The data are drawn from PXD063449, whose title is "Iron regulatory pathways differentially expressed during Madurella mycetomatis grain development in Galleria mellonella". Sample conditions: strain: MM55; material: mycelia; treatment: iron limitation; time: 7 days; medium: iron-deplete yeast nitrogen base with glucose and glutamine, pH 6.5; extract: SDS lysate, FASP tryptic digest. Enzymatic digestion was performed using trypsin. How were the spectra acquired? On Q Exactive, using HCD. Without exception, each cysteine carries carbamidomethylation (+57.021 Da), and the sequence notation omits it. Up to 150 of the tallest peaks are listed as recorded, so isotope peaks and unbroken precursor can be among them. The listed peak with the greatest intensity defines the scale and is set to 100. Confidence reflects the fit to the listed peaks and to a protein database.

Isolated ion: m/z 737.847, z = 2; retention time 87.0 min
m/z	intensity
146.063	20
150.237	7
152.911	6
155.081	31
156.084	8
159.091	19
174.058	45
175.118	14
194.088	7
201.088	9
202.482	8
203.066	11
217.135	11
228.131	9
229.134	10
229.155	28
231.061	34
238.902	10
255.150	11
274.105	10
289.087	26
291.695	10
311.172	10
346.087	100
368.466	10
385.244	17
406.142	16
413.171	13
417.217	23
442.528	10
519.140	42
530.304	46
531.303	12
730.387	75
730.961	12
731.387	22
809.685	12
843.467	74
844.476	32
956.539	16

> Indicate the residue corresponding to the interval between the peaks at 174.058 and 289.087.
gap=115.029; residue=aspartate (D); residue mass=115.027

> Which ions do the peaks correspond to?
175.118 → y1
417.217 → y3
530.304 → y4
730.387 → y6
843.467 → y7
956.539 → y8
174.058 → b1
289.087 → b2
519.140 → b4
146.063 → a1
201.088 → AE internal
203.066 → DD-CO internal
231.061 → DD internal
346.087 → DDD internal
531.303 → y4 M+1
731.387 → y6 M+1
844.476 → y7 M+1

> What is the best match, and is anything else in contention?
[+42.0106]-MDDDILAELNQR
Probability: 99%

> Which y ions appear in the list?
y1, y3, y4, y6, y7 and y8.